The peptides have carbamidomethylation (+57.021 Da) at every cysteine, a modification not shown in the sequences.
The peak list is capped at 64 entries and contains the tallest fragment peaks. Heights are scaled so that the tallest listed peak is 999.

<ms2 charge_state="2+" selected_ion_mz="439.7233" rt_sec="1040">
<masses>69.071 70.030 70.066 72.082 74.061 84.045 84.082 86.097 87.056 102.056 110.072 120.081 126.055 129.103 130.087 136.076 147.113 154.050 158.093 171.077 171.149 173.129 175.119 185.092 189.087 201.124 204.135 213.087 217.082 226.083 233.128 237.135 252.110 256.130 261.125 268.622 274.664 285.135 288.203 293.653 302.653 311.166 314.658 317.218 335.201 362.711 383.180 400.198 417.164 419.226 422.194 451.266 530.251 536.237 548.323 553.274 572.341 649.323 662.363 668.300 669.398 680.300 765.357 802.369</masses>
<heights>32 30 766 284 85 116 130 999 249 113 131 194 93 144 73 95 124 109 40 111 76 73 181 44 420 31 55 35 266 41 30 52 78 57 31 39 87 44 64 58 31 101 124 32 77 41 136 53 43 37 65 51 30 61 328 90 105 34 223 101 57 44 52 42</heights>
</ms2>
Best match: SENPYLR, 99%
Mods: none
Molecular formula: C38H59N11O13
Mass error: +3.0 ppm
Matched intensity: 53%
Measured neutral mass: 877.432 Da
Order taken from the database: S1-E2
Labelled peaks: 70.066 -> P immonium, 84.045 -> E-H2O immonium, 86.097 -> L/I immonium, 87.056 -> N immonium, 102.056 -> E immonium, 136.076 -> Y immonium, 158.093 -> y1-NH3, 175.119 -> y1, 189.087 -> a2, 217.082 -> b2, 233.128 -> internal-PY-CO, 261.125 -> internal-PY, 274.664 -> y4++, 288.203 -> y2, 451.266 -> y3, 548.323 -> y4, 662.363 -> y5
Probable co-eluting peptide: FHHNIPPSALGK, charge 3, m/z 439.91; its peaks: 147.113 -> y1, 204.135 -> y2, 285.135 -> b2, 317.218 -> y3, 422.194 -> b3, 536.237 -> b4, 572.341 -> y6, 649.323 -> b5, 669.398 -> y7

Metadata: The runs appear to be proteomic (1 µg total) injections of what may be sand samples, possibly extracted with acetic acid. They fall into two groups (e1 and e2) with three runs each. The peptides result from digestion with trypsin. Ions fragmented via HCD.